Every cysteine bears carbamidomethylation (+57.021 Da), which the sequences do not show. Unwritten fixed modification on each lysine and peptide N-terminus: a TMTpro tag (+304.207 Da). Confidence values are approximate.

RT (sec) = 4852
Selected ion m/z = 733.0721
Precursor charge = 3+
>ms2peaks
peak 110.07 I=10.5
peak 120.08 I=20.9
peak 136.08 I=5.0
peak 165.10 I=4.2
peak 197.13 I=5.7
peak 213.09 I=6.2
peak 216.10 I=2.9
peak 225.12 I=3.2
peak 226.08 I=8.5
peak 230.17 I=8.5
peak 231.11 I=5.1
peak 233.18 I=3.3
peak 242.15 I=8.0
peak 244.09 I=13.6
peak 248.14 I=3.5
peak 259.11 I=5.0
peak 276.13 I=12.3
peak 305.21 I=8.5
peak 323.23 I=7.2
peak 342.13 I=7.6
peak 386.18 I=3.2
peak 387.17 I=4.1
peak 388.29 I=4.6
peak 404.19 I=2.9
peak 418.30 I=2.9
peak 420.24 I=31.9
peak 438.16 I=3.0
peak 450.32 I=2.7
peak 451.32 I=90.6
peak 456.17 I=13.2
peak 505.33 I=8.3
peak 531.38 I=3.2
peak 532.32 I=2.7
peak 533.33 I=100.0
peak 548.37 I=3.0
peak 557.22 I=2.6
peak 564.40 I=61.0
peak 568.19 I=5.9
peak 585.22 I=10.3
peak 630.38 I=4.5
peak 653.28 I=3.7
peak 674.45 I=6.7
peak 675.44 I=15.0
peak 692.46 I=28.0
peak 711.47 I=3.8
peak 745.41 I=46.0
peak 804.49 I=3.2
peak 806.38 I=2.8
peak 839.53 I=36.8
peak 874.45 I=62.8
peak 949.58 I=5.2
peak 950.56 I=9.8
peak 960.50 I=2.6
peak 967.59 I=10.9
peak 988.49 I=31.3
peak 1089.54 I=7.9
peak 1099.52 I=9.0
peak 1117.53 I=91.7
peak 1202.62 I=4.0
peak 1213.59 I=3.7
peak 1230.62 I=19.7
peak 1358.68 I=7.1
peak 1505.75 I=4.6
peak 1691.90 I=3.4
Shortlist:
1. DIPN(deam)ENELQFQIK, probability 99%
Formula: C86[13C]14H159N19[15N]4O31
Precursor error: +1.0 ppm
Intensity explained: 88%
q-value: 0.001
Residues whose order the peaks leave open: none
What each peak is:
451.32,y1+ +K
564.40,y2+ +I
692.46,y3+ +Q
839.53,y4+ +F
967.59,y5+ +Q
420.24,b1+ +D
533.33,b2+ +I
630.38,b3+ +P
745.41,b4+ +N(deam)
874.45,b5+ +E
988.49,b6+ +N
1117.53,b7+ +E
1230.62,b8+ +L
1358.68,b9+ +Q
1505.75,b10+ +F
674.45,y3-H2O+
675.44,y3-NH3+
950.56,y5-NH3+
532.32,y6-NH3++
1099.52,b7-H2O+
1213.59,b8-NH3+
505.33,a2+
960.50,a6+
1089.54,a7+
1202.62,a8+
213.09,internal PN(deam)
216.10,internal EN-CO
226.08,internal EN-H2O
242.15,internal LQ
244.09,internal EN
248.14,internal QF-CO
276.13,internal QF
342.13,internal PN(deam)E
404.19,internal QFQ
456.17,internal PN(deam)EN
585.22,internal PN(deam)ENE
120.08,Imm-F
305.21,intact tag

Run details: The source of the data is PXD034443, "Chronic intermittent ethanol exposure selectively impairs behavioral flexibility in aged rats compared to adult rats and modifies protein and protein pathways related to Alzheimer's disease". This one is from Rattus norvegicus. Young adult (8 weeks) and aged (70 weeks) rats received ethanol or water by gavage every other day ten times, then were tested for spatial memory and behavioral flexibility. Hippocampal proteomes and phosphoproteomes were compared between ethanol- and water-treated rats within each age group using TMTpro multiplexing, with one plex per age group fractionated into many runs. The sample: material: hippocampus; time: young adult (8 weeks old at start); tmt mix: ethanol gavage and water gavage rats; fraction: 18. Digestion of the proteins employed trypsin. Which instrument? Q Exactive HF.